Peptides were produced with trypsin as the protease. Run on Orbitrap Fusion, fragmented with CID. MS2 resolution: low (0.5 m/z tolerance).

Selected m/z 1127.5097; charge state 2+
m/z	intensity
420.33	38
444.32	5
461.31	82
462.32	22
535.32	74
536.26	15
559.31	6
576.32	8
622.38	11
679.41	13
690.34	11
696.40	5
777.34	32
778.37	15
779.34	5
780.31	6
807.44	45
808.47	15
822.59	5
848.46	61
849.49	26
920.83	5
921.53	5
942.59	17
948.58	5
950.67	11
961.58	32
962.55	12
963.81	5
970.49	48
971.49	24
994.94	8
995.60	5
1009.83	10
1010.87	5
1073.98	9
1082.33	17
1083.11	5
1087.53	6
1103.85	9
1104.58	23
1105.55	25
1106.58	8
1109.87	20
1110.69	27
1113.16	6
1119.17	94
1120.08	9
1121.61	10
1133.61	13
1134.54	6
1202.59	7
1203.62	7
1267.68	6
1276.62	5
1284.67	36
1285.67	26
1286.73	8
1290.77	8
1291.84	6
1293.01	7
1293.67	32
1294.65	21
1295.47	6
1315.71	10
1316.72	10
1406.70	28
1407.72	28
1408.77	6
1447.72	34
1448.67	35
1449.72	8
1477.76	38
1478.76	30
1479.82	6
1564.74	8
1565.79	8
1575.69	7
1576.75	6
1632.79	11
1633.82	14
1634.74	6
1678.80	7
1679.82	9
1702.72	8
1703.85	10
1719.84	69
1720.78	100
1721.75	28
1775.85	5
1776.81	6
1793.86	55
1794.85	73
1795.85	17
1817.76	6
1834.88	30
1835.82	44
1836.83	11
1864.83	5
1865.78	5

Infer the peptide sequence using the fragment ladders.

A precursor at m/z 1127.5097 with charge 2+ means a neutral mass of 2253.005 Da.

In the y series, reading runs from the C-terminus and begins at water plus a proton (19.018):
y? 461.31: +442.29 = an unread stretch
y? 576.32: +115.01 = D
y? 690.34: +114.02 = N
y? 777.34: +87.00 = S
y? 848.46: +71.12 = A
y? 961.58: +113.12 = L/I
y? 1121.61: +160.03 = C(+57.02)
y? 1284.67: +163.06 = Y
y? 1447.72: +163.05 = Y
y? 1575.69: +127.97 = Q
y? 1632.79: +57.10 = G
y? 1719.84: +87.05 = S
y? 1834.88: +115.04 = D
Going from the last y ion to the whole peptide (MH+): 419.13 = D with the terminal +304.21

The b ladder begins at 1.007 (a proton) and is read from the N-terminus:
b1 420.33: +419.32 = D with the terminal +304.21
b2 535.32: +114.99 = D
b3 622.38: +87.06 = S
b4 679.41: +57.03 = G
b5 807.44: +128.03 = Q
b6 970.49: +163.05 = Y
b7 1133.61: +163.12 = Y
b8 1293.67: +160.06 = C(+57.02)
b9 1406.70: +113.03 = L/I
b10 1477.76: +71.06 = A
b11 1564.74: +86.98 = S
b12 1678.80: +114.06 = N
b13 1793.86: +115.06 = D
b14 1864.83: +70.97 = A
Step from the final b ion to the whole peptide (MH+ - H2O): 371.17 = an unread stretch

These singly charged ions give only part of the sequence: [TMTpro]-DDSGQYYC[Carbamidomethyl]LASNDA<371.17>. L is written for L/I.

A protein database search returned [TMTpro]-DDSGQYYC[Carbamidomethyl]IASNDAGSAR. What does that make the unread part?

The gap of 371.17 is GSAR, calculated 371.192.
The peptide's calculated mass is 2252.993 Da.

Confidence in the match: 99%
Ion assignments: 461.31 -> y5, 576.32 -> y6, 690.34 -> y7, 777.34 -> y8, 848.46 -> y9, 961.58 -> y10, 1121.61 -> y11, 1284.67 -> y12, 1447.72 -> y13, 1575.69 -> y14, 1632.79 -> y15, 1719.84 -> y16, 1834.88 -> y17, 420.33 -> b1, 535.32 -> b2, 622.38 -> b3, 679.41 -> b4, 807.44 -> b5, 970.49 -> b6, 1133.61 -> b7, 1293.67 -> b8, 1406.70 -> b9, 1477.76 -> b10, 1564.74 -> b11, 1678.80 -> b12, 1793.86 -> b13, 1864.83 -> b14, 444.32 -> y5-NH3, 559.31 -> y6-NH3, 1104.58 -> y11-NH3, 1267.68 -> y12-NH3, 1702.72 -> y16-NH3, 1817.76 -> y17-NH3, 1276.62 -> b8-NH3, 1775.85 -> b13-H2O, 1776.81 -> b13-NH3, 942.59 -> a6, 1105.55 -> a7, 462.32 -> y5 iso1, 536.26 -> b2 iso1, 778.37 -> y8 iso1, 808.47 -> b5 iso1, 849.49 -> y9 iso1, 962.55 -> y10 iso1, 971.49 -> b6 iso1, 1134.54 -> b7 iso1, 1285.67 -> y12 iso1, 1294.65 -> b8 iso1, 1407.72 -> b9 iso1, 1448.67 -> y13 iso1, 1478.76 -> b10 iso1, 1565.79 -> b11 iso1, 1576.75 -> y14 iso1, 1703.85 -> y16-NH3 iso1, 1794.85 -> b13 iso1, 1865.78 -> b14 iso1